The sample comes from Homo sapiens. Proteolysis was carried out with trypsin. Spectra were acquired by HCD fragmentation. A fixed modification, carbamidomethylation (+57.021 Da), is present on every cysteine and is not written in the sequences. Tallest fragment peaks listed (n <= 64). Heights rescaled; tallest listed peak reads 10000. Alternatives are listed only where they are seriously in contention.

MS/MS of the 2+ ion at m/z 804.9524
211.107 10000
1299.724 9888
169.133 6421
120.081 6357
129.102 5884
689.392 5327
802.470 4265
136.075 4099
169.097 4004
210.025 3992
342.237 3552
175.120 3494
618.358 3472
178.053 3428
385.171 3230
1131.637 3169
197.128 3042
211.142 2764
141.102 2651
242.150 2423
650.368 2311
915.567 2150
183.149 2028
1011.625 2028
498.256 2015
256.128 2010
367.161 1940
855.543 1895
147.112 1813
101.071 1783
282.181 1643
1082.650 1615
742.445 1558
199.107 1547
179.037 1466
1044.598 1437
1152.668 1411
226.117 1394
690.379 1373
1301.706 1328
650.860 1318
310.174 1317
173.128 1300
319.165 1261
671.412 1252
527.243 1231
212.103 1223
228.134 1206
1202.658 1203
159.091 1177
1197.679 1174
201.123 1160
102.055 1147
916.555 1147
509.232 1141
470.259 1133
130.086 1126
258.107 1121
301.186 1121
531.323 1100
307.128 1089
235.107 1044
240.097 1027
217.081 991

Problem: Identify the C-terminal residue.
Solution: That is arginine (R).

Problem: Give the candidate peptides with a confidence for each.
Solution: (ac)-APVPASELLASGVLSR, probability 99%

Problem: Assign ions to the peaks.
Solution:
mz,ion
102.055,imm(E)
175.120,y1
211.107,b2
256.128,PAS internal
282.181,a3
310.174,b3
385.171,PASE internal
498.256,PASEL internal
531.323,y5
618.358,y6
650.368,y13++
689.392,y7
802.470,y8
915.567,y9
1044.598,y10
1131.637,y11
1202.658,y12
1299.724,y13

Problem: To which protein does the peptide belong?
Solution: Plectin (PLEC, Q15149), residues 3447 to 3462.

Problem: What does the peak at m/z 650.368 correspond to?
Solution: Identity of m/z 650.368: y13++ - the last 13 residues (PASELLASGVLSR), charge 2+.

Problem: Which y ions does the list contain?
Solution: y1, y5, y6, y7, y8, y9, y10, y11, y12 and y13.